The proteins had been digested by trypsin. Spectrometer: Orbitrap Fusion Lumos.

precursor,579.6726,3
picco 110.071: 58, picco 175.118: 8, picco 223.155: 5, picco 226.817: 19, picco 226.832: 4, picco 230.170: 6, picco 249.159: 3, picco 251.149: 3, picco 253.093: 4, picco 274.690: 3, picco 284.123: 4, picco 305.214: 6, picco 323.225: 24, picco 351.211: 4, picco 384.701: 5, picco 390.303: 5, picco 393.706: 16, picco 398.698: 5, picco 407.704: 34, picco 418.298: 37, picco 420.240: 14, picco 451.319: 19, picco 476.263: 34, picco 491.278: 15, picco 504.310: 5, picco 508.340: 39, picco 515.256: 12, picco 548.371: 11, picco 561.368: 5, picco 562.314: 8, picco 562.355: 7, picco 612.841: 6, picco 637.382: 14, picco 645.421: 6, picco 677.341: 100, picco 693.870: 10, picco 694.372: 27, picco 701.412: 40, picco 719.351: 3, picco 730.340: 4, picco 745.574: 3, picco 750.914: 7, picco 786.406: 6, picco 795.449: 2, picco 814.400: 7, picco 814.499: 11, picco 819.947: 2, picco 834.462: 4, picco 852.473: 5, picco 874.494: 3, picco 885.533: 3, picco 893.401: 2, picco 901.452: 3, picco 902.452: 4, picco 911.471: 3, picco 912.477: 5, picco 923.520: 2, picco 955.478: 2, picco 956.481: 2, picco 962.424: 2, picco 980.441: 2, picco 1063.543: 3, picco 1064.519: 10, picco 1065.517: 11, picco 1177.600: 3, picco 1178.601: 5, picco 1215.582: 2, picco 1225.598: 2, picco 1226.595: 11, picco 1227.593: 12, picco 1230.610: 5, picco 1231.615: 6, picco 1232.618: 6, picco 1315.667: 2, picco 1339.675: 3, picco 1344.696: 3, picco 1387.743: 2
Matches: {"[+304.2071]-IPEGLAGGTEGK[+304.2071]": "99%"}
PTMs: a TMTpro tag on the N-terminus and a TMTpro tag on K12; Calculated mass: 1735.9965 Da; Backbone bonds with an ion: 8 of 11
Annotation: 284.12: int PEG, 305.21: cleaved tag, 390.30: a1, 418.30: b1, 451.32: y1, 508.34: y2, 637.38: y3, 701.41: b4, 795.45: y5, 814.50: b5, 834.46: y6-H2O, 852.47: y6, 885.53: b6